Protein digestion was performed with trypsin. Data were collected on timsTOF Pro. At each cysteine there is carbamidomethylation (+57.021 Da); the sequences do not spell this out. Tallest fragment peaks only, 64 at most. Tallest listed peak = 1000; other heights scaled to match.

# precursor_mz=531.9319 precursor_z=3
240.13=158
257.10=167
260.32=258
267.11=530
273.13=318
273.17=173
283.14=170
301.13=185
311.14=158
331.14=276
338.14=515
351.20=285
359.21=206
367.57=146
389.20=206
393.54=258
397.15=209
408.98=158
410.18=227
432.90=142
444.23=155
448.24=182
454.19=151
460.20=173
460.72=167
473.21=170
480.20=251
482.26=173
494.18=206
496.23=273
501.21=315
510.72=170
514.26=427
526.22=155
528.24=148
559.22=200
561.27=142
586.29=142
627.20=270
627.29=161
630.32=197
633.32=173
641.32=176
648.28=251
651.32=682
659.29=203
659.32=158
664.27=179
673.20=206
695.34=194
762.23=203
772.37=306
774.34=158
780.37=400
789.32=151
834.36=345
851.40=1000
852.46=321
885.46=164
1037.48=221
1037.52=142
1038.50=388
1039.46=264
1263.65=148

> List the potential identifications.
1) LGCLLWAEHYFGK (confident, 99%)

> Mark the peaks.
351.20 → y3
514.26 → y4
651.32 → y5
780.37 → y6
851.40 → y7
1037.48 → y8
1263.65 → y10
331.14 → b3
444.23 → b4
510.72 → y8-NH3^2
338.14 → internal AEH
501.21 → internal AEHY

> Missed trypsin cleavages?
None.